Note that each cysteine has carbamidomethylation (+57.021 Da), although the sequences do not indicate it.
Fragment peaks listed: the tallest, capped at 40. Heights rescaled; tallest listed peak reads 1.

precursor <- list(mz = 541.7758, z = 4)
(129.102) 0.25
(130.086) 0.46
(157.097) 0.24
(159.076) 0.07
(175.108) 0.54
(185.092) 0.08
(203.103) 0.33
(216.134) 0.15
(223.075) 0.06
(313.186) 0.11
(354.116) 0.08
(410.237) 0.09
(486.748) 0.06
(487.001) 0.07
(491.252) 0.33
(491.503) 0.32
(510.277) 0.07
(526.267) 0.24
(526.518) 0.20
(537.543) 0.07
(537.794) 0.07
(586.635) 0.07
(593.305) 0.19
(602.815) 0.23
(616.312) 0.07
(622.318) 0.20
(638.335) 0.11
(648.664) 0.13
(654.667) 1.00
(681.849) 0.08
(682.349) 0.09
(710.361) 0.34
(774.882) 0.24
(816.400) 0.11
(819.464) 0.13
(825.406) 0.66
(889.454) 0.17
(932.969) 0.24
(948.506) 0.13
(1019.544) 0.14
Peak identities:
654.667  y(18)^3
825.406  y(15)^2
175.108  a(2)
710.361  y(13)^2
203.103  b(2)
491.252  y(18)^4
491.503  y(18)^4 iso1
774.882  y(14)^2
932.969  y(17)^2
602.815  y(10)^2
622.318  y(17)^3
593.305  y(16)^3
889.454  y(16)^2
216.134  internal SK
1019.544  y(8)
819.464  y(6)
948.506  y(7)
816.400  y(15)-H2O^2
638.335  y(11)^2
313.186  internal PSK
410.237  y(6)^2
682.349  y(12)^2 iso1
185.092  b(2)-H2O
681.849  y(12)^2
510.277  y(8)^2
159.076  internal SA
Suggested sequence: TTPSKTEGSAGQAEAKRKMW
Reliability: near certain
Next best: n/a
Modified residues: none; Monoisotopic mass: 2163.0743 Da; Mass error: -0.1 ppm; Bond coverage: 12 of 19; Source protein: Arf-GAP with GTPase, ANK repeat and PH domain-containing protein 2 (AGAP2, Q99490); Residues: 839-858; Stretches of unproven order: G11-Q12, A15-W20

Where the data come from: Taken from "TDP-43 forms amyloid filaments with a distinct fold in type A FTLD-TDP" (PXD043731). Sample source (organism): Homo sapiens. Enzymatic digestion was performed using chymotrypsin. Instrument: Orbitrap Eclipse (fragmentation by HCD).